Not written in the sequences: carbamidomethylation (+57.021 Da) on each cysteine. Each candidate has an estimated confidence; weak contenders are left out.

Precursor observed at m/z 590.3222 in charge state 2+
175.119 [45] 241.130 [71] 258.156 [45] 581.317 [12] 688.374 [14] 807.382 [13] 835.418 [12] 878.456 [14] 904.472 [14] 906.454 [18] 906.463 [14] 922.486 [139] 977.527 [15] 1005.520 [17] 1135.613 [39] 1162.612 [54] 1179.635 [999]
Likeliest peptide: TRPHGNSGVVR
Match confidence: confident, 99%
Modifications: none
Error: +2.5 ppm
Intensity explained: 92%
Observed mass: 1178.630 Da
Peptide ends: one end was not made by the enzyme
Ion assignments: 175.12 [y1], 241.13 [b2-17], 258.16 [b2], 581.32 [precursor-18^2+], 688.37 [y7], 807.38 [b8], 878.46 [a9], 904.47 [y9-18], 906.45 [b9], 922.49 [y9], 977.53 [a10], 1005.52 [b10], 1179.64 [precursor]

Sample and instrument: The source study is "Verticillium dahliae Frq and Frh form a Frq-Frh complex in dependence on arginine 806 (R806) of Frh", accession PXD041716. Sample species: Verticillium dahliae JR2. Sample details: strain: JR2; material: mycelium; medium: simulated xylem medium; time: 2 days; extract: GFP pull-down eluate. The protein sample was treated with trypsin for digestion. Mass spectrometer used: Q Exactive HF. Charge deconvolution was applied to those fragments whose charge was readable.